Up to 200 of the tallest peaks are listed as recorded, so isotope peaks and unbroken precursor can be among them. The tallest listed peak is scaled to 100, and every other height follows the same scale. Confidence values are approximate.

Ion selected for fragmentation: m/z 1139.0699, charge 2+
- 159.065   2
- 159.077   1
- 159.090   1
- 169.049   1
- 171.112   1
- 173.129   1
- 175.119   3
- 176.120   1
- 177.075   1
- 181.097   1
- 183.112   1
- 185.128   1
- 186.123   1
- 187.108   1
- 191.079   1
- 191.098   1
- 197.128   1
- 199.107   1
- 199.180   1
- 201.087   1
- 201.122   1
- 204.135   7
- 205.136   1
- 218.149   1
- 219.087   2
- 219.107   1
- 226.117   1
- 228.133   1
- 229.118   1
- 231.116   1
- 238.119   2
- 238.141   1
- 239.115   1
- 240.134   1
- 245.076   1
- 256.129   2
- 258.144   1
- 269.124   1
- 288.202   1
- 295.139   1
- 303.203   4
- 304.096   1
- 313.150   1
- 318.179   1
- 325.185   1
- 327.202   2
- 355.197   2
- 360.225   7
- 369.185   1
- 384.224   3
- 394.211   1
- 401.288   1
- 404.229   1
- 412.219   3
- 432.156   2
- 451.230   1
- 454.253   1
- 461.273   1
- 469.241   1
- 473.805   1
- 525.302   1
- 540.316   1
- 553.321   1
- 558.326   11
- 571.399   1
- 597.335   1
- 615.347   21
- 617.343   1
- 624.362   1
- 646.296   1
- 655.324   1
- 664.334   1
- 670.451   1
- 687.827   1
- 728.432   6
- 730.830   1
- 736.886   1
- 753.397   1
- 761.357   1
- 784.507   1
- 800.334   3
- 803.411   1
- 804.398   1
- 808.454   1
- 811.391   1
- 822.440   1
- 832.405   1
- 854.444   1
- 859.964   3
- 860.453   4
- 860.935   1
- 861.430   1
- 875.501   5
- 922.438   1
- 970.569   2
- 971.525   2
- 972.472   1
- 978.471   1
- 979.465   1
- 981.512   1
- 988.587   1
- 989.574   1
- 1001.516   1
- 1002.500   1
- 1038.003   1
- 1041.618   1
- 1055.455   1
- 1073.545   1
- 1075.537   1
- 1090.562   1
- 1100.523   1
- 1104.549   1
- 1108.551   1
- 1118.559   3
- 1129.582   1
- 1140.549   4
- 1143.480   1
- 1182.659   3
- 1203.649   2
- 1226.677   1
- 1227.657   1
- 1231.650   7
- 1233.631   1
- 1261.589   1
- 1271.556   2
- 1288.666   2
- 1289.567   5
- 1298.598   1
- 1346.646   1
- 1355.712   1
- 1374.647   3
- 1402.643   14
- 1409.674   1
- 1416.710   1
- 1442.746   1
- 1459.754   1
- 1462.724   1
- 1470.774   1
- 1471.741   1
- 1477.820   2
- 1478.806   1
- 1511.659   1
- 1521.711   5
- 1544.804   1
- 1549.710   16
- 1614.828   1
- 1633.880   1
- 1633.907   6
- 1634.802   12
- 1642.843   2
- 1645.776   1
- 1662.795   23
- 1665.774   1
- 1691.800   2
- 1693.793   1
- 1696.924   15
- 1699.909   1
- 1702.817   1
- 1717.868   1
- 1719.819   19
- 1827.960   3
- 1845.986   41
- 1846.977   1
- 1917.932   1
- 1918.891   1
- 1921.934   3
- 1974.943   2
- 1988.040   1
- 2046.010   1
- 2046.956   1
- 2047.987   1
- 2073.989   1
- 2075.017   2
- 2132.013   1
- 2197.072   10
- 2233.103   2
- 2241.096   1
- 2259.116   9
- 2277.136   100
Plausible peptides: {"AGMGDPDRPTGSFLFLGPTGVGK": "99%"}
Modified residues: none | Elemental formula: C101H157N27O31S | Calculated monoisotopic mass: 2276.1260 Da | Precursor mass error: -0.3 ppm | Explained intensity: 69% | Bond coverage: 13 of 22 | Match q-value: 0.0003 | Measured neutral mass: 2276.125 Da
Annotation: 2277.136 p, 1845.986 y18, 1662.795 b16, 615.347 y7, 1719.819 b17, 1549.710 b15, 1402.643 b14, 1634.802 a16, 558.326 y6, 204.135 y2, 360.225 y4, 728.432 y8, 1633.907 y16, 1289.567 b13, 875.501 y9, 1521.711 a15, 303.203 y3, 1374.647 a14, 800.334 b8, 412.219 int(PTGVG), 238.119 int(PTG-18), 1477.820 y15, 256.129 int(PTG), 355.197 int(PTGV), 432.156 b5, 970.569 y10-18, 1974.943 b20, 1271.556 b13-18, 313.150 int(GPTG), 186.123 y2-18, 597.335 y7-18, 199.107 int(PT), 1917.932 b19, 988.587 y10, 808.454 y16-18^2, 461.273 y5, 304.096 int(MGD), 318.179 int(FLG), 181.097 int(PT-18), 258.144 int(TGV), 205.136 y2 13C, 1846.977 y18 13C, 1645.776 b16-17, 979.465 b20-17^2, 187.108 y2-17, 540.316 y6-18, 171.112 int(LG), 1055.455 b11, 240.134 int(TGV-18), 159.077 int(TG)

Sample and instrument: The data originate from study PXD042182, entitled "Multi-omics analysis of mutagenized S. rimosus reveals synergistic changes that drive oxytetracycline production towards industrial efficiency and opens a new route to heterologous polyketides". Sample origin: Streptomyces rimosus subsp. rimosus. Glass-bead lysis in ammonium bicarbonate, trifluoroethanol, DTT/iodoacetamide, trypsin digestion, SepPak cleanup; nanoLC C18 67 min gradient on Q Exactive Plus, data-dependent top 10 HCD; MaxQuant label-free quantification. Conditions of this sample: material: cells. Enzyme used for proteolysis: trypsin. Peaks come from MaxQuant's processed lists, in which most multiply charged fragments are given as 1+.